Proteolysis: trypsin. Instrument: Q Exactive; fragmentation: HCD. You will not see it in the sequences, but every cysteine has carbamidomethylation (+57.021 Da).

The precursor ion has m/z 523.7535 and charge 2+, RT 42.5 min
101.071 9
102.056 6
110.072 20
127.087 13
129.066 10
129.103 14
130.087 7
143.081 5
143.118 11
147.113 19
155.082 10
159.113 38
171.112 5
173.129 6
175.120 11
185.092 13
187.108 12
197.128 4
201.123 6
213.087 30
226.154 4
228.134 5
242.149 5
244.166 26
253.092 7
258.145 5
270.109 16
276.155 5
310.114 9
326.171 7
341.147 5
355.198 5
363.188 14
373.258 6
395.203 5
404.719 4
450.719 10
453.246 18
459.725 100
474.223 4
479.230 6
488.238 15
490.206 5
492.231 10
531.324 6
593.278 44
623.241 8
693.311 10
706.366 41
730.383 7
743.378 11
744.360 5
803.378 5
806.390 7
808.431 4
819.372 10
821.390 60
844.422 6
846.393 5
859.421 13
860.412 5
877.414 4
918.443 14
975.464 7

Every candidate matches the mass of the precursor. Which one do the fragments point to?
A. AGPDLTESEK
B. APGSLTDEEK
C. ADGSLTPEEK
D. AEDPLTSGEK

A, peptide AGPDLTESEK.

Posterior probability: 99%
Assigned peaks:
101.071 a2
102.056 imm(E)
127.087 internal GP-CO
129.066 b2
129.103 y1-H2O
130.087 y1-NH3
147.113 y1
155.082 internal GP
185.092 internal PD-CO
213.087 internal PD
258.145 y2-H2O
270.109 internal GPD
276.155 y2
326.171 internal PDL
341.147 b4
363.188 y3
450.719 y8-H2O++
459.725 y8++
474.223 y4-H2O
479.230 y9-H2O++
488.238 y9++
492.231 y4
593.278 y5
706.366 y6
803.378 y7-H2O
821.390 y7
918.443 y8
975.464 y9